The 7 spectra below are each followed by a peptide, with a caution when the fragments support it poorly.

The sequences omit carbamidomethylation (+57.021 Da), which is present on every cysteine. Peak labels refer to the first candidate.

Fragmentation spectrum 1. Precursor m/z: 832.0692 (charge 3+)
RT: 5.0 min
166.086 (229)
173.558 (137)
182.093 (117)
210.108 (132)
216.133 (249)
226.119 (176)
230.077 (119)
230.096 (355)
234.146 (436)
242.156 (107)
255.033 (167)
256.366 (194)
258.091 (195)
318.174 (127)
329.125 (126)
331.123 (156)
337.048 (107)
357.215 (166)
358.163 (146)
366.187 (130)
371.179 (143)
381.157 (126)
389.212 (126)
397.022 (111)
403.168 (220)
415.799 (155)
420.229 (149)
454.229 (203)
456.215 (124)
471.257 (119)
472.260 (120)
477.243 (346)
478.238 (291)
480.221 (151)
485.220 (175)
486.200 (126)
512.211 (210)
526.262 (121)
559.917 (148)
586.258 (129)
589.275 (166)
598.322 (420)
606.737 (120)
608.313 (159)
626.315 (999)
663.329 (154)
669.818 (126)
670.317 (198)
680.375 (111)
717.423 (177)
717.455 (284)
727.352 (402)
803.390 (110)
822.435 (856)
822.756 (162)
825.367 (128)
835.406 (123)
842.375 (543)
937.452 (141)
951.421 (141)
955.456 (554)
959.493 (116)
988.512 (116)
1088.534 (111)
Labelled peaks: y2+ +SK (234.146) | y3+ +W (420.229) | y4+ +G (477.243) | y5+ +W (663.329) | b3+ +KID (357.215) | b4+ +N (471.257) | b8+ (959.493) | b9+ +E (1088.534) | y2-H2O+ (216.133) | b4-NH3+ (454.229)
Putative peptide: KIDNLM(ox)VEELDGSKNEWGWSK, 0.90
Explained intensity: 15%
Organism: Plasmodium falciparum
Measured neutral mass: 2493.186 Da
Order taken from the database: K1-D3, L5-E8, L10-E16, S20-K21

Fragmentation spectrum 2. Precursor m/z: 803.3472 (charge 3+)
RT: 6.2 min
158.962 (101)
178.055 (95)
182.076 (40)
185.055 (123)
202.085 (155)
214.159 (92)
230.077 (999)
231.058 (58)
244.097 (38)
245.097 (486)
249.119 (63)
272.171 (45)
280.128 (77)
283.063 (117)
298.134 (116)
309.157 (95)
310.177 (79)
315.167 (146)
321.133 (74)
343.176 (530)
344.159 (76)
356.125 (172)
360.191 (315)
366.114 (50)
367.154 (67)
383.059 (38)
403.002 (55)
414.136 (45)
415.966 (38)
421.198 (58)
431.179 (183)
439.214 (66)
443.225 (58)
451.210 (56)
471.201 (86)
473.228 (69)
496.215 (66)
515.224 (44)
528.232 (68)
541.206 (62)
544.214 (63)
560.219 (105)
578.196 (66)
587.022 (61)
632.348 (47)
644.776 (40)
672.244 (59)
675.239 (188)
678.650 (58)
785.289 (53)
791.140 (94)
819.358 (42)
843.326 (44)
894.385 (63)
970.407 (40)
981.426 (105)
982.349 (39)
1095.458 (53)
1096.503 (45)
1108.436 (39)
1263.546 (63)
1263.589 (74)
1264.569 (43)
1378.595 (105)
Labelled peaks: y2+ +YK (310.177) | y3+ +E (439.214) | y9+ (981.426) | y12+ +PAN (1263.589) | y13+ +D (1378.595) | b2+ +DN (230.077) | a2+ (202.085) | a3+ (315.167) | internal GHFE (471.201) | internal PM(ox)WE (560.219) | internal PM(ox)WED (675.239)
Putative peptide: DNIQPM(ox)WEDPANSGGGHFEYK, 0.85
Explained intensity: 31%
Organism: Plasmodium falciparum
Measured neutral mass: 2407.020 Da
Order taken from the database: D1-N2, I3-E8, P10-N12, S13-F18, Y20-K21

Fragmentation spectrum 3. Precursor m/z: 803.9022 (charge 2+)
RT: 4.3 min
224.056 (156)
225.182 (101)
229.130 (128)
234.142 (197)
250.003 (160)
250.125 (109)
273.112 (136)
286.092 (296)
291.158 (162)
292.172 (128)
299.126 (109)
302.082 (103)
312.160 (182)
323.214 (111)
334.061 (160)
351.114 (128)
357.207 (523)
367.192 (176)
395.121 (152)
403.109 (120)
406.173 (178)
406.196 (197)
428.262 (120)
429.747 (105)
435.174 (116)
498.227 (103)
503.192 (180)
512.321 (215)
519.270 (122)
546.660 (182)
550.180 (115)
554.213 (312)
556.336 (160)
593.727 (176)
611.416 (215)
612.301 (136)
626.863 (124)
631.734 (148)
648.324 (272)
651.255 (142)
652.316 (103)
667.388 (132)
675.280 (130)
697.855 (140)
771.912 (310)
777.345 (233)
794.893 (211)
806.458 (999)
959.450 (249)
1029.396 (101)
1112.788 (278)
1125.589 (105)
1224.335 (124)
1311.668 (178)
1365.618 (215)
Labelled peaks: y2+ +SK (234.142) | y4+ +DG (406.196) | y5+ +L (519.270) | y6+ +E (648.324) | y7+ +E (777.345) | y12+ (1365.618) | b3+ +KID (357.207) | p-H2O++ (794.893)
Putative peptide: KIDNLM(ox)VEELDGSK, 0.90
Explained intensity: 19%
Organism: Plasmodium falciparum
Measured neutral mass: 1605.790 Da
Order taken from the database: K1-I2, N4-V7, D11-G12, S13-K14

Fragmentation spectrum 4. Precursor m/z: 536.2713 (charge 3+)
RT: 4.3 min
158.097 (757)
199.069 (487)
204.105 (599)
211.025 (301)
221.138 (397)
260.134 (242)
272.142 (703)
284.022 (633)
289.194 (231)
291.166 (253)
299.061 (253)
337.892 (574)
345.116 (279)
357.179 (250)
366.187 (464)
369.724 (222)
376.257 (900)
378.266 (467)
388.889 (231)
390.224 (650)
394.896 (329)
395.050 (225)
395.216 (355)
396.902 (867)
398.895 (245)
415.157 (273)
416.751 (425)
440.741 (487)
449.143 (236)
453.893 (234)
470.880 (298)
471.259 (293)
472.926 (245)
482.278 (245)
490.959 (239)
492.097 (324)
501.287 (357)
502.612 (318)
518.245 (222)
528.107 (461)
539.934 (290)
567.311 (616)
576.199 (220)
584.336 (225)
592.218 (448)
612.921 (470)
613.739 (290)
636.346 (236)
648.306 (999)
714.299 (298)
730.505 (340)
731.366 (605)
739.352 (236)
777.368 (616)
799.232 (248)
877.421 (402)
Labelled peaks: y3+ +GSK (291.166) | y7+ (777.368) | b4+ (471.259) | b5+ +L (584.336) | b6+ +M(ox) (731.366) | b6++ (366.187) | b5-NH3+ (567.311)
Putative peptide: KIDNLM(ox)VEELDGSK, 0.90
Explained intensity: 14%
Organism: Plasmodium falciparum
Measured neutral mass: 1605.792 Da
Order taken from the database: K1-N4, E8-D11, G12-K14

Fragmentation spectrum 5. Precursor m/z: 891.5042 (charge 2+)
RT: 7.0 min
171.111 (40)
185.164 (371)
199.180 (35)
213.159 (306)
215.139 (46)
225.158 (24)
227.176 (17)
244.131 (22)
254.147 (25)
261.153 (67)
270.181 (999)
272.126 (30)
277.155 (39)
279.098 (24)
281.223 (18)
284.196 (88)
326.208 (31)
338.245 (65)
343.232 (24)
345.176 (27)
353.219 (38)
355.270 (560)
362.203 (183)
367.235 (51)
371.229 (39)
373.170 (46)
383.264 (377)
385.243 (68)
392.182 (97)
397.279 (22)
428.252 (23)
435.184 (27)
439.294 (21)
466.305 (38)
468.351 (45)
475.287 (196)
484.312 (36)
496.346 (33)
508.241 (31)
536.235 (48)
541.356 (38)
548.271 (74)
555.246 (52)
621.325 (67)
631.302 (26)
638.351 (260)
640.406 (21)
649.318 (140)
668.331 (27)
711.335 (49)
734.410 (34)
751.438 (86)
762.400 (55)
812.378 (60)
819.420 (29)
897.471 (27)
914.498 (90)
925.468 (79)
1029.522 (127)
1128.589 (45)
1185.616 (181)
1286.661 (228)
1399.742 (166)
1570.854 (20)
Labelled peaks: y2+ +NK (261.153) | y3+ +T (362.203) | y4+ +L (475.287) | y5+ +Y (638.351) | y6+ +L (751.438) | y7+ +Y (914.498) | y8+ +D (1029.522) | y9+ +V (1128.589) | y10+ +G (1185.616) | y11+ +T (1286.661) | y12+ +I (1399.742) | b2+ +LV (213.159) | b3+ +G (270.181) | b4+ +I (383.264) | b5+ +I (496.346) | y2-NH3+ (244.131) | y3-NH3+ (345.176) | y5-NH3+ (621.325) | y6-NH3+ (734.410) | y7-NH3+ (897.471) | a2+ (185.164) | a4+ (355.270) | a5+ (468.351) | internal GI (171.111) | internal II-CO (199.180) | internal IT (215.139) | internal II (227.176) | internal GVD (272.126) | internal YL (277.155) | internal DY (279.098) | internal GII (284.196) | internal ITGV (371.229) | internal TGVD (373.170) | internal GIIT (385.243) | internal DYL (392.182) | internal GVDY (435.184) | internal DYLY (555.246)
Putative peptide: LVGIITGVDYLYLTNK, 0.99
Explained intensity: 82%
Organism: Plasmodium falciparum
Measured neutral mass: 1780.994 Da
Order taken from the database: L1-V2, N15-K16

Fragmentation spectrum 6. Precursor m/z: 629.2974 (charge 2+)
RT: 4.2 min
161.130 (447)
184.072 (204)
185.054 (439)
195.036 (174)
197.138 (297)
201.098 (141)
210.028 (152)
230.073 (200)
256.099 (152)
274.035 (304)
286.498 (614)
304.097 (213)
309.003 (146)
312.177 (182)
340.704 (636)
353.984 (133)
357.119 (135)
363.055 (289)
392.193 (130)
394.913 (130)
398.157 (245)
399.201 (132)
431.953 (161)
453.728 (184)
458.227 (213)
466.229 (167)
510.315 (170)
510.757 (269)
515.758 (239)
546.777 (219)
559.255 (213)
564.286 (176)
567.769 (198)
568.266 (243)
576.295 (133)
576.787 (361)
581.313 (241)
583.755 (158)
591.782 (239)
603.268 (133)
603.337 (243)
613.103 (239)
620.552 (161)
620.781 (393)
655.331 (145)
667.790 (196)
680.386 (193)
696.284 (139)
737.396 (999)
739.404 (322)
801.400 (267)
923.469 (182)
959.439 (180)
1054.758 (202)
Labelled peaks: nothing assigned
Putative peptide: no confident match
Measured neutral mass: 1256.580 Da

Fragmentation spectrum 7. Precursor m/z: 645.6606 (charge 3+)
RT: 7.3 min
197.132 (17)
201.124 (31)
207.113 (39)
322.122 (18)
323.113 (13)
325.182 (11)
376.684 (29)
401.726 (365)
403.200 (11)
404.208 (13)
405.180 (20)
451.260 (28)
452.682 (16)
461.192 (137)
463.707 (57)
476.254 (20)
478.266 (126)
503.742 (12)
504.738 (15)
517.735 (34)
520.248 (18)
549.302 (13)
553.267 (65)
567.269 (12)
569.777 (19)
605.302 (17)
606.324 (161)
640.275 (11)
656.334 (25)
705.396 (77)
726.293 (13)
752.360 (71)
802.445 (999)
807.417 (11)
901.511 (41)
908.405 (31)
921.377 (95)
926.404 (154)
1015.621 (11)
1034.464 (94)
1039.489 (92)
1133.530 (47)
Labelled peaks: nothing assigned
Putative peptide: unassigned
Measured neutral mass: 1933.960 Da

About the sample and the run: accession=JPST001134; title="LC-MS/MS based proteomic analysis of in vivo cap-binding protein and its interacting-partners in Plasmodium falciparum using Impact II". Source organism: Plasmodium falciparum 3D7. Proteolytic enzyme: trypsin. The data come from impact II.